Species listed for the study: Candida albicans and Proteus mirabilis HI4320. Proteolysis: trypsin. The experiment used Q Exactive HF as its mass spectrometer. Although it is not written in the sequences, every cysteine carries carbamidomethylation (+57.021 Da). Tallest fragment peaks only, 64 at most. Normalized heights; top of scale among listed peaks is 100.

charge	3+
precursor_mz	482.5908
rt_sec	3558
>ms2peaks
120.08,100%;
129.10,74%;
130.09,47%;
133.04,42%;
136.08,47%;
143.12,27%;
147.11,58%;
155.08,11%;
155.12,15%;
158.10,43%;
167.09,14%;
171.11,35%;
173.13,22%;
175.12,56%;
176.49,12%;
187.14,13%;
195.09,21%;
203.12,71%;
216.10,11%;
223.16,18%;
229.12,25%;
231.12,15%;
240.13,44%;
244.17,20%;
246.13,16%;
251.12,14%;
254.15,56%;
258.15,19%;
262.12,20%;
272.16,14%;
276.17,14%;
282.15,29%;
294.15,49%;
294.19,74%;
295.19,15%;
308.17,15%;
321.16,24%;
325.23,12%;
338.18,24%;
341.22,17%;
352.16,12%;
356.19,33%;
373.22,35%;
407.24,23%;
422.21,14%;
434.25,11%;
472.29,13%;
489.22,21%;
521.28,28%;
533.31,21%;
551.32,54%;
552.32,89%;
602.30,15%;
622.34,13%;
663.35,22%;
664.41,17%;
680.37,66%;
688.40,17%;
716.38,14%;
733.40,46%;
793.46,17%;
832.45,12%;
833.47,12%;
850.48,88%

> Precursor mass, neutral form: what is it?
It comes to 1444.751 Da, via (m/z − 1.00728) × 3.

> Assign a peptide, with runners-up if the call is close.
1) VGHINTCLGTVFK [0.99]

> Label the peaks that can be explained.
147.11  y1
551.32  y5
664.41  y6
294.15  b3
407.24  b4
521.28  b5
622.34  b6
130.09  y1-NH3
276.17  y2-H2O
533.31  y5-H2O
129.10  a2
240.13  internal-GTV-H2O
254.15  internal-LGT-H2O
258.15  internal-GTV
272.16  internal-LGT
308.17  internal-GHI
422.21  internal-GHIN
120.08  imm F
133.04  imm C(cam)

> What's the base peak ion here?
The peak at m/z 120.08 is assigned to imm F, which represents the immonium ion of phenylalanine.